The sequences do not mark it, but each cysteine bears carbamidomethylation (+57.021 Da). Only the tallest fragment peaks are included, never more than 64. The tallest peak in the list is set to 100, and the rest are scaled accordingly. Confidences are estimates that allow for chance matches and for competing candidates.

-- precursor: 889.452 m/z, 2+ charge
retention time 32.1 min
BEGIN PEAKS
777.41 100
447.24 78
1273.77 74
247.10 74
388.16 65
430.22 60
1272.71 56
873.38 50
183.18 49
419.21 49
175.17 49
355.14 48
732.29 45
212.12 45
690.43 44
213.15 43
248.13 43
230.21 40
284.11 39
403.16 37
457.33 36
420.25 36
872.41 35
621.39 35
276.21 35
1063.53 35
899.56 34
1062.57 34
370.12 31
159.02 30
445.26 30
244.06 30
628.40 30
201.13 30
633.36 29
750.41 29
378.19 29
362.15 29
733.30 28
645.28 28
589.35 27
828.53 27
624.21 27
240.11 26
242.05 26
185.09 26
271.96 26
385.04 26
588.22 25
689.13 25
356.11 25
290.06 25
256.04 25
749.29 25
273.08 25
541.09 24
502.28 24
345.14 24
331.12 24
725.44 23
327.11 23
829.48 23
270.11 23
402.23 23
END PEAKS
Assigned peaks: {"b2": 247.10, "y12": 1272.71, "y1": 175.17, "y9": 899.56, "y10": 1062.57, "y6": 628.40, "b3": 378.19, "y8": 828.53}
Putative peptide: MDMQPIYAVTPATLAR, probability 90%
Mods: none; Calculated mass: 1776.8903 Da; Intensity explained: 14%; Taxon: Chlamydomonas reinhardtii; Order taken from the database: M1-D2, P5-I6, V9-T10, P11-A15

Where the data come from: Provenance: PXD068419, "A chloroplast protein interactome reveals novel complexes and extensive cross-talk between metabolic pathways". Sample origin: Chlamydomonas reinhardtii. The sample: material: cells; genotype: expressing Venus-3xFLAG-tagged chloroplast protein; treatment: anti-FLAG affinity purification; medium: TP medium, air bubbling, 150 umol photons m-2 s-1 light; extract: FLAG pull-down eluate, in-gel tryptic digest. Digest: trypsin. Instrument of acquisition: Orbitrap Fusion Lumos. Fragment masses are of low resolution, good to about 0.5 m/z.